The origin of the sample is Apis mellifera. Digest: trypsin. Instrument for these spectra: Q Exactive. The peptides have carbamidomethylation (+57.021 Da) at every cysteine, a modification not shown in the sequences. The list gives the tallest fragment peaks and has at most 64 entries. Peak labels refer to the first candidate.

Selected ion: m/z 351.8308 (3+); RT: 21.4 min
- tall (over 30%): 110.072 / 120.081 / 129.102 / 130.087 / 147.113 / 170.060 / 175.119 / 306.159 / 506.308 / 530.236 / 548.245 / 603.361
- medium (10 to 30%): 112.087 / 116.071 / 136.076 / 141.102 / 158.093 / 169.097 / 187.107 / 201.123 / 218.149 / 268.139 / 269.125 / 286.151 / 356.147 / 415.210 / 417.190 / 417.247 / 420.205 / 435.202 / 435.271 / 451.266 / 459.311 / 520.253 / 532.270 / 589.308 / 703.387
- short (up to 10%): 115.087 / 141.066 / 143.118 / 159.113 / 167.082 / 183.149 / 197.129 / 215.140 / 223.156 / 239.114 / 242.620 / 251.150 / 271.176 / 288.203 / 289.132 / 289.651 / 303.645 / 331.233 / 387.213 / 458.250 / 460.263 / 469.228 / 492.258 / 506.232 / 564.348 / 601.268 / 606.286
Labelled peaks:
y1+ +R: 175.12
y2+ +M: 306.16
y3+ +E: 435.20
b2+ +ER: 286.15
b4+ +FD: 548.25
y1-NH3+: 158.09
y2-NH3+: 289.13
y3-H2O+: 417.19
b2-H2O+: 268.14
b2-NH3+: 269.13
b3-H2O+: 415.21
b4-H2O+: 530.24
b5-H2O+: 601.27
a4+: 520.25
immonium R-NH3: 112.09
immonium F: 120.08
Call: ERFDAEMR
Probability correct: 99%
Mods: none
Chemical formula: C43H68N14O15S
Calculated monoisotopic mass: 1052.4709 Da
Matched intensity: 38%
Protein's organism: Apis mellifera
Observed mass: 1052.471 Da
Residues the ladder does not order: E1-R2, F3-D4